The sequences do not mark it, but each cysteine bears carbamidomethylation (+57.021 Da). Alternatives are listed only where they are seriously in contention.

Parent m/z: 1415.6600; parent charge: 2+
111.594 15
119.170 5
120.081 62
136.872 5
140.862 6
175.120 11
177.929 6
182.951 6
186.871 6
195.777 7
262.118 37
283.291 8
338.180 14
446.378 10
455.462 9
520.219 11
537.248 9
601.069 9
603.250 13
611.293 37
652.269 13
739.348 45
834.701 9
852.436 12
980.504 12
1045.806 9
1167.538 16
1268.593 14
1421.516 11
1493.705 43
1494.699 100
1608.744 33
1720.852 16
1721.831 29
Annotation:
m/z 175.120: y1+
m/z 338.180: y2+
m/z 611.293: y4+
m/z 739.348: y5+
m/z 852.436: y6+
m/z 1167.538: y9+
m/z 1268.593: y10+
m/z 1494.699: y12+
m/z 1608.744: y13+
m/z 1721.831: y14+
m/z 537.248: b5+
m/z 652.269: b6+
m/z 520.219: b5-NH3+
m/z 262.118: int. FN
m/z 120.081: immonium F
Best hit: GAFNFDQETVINPETGEQ[Deamidated]IQSWYR (confidence 0.80) / GAFNFDQETVINPETGEQIQSWYR at M+1 (confidence 0.10) / anything else (confidence 0.10)
The 1 Da shift has two readings: isotope or deamidation.
Source protein: Dipeptidyl peptidase 3 (DPP3, Q9NY33) | Residues: 467-490 | Protein's organism: Homo sapiens | Observed mass: 2829.305 Da

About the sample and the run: Source species: Homo sapiens. The peptides come from proteins digested with trypsin. Tandem mass spectra were obtained by HCD.